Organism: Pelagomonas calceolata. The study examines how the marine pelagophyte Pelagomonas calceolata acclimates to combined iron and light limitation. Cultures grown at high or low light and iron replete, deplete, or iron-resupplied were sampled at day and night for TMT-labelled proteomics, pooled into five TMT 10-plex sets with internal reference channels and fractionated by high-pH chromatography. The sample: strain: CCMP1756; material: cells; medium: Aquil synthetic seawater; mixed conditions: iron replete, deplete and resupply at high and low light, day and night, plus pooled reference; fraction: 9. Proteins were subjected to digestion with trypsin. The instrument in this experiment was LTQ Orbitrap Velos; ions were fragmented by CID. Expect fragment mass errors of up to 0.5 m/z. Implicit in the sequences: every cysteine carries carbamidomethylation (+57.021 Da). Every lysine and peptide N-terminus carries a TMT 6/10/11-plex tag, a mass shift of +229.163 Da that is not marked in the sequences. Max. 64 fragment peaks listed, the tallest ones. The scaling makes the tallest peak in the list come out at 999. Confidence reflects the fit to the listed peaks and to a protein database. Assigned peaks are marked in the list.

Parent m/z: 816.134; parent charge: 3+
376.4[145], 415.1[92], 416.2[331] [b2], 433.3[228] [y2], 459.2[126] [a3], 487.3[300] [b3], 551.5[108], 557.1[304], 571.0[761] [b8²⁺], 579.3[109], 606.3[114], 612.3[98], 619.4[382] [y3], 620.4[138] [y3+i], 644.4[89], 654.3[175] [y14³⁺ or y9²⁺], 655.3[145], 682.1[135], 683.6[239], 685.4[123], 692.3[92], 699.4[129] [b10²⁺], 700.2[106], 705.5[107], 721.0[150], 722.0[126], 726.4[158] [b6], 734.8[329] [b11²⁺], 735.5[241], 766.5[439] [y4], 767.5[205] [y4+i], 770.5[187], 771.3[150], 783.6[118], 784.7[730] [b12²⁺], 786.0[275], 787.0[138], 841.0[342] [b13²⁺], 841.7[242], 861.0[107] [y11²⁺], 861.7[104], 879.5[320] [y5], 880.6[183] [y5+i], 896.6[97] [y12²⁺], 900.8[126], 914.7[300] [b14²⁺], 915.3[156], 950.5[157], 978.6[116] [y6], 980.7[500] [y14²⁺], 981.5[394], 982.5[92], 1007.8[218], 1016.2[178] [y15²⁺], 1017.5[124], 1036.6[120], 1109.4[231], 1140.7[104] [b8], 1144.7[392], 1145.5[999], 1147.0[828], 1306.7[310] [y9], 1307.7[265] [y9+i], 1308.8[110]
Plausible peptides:
  GEAPAAGKPCAVLFWGK - near certain, 99%
PTMs: only the fixed ones | Theoretical neutral mass: 2445.3811 Da | Bond coverage: 11 of 16 | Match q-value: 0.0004 | Protein: Thioredoxin domain-containing protein (PECAL_2P12430, A0A8J2SAF4) | Residues: 62-78 | Species: Pelagomonas calceolata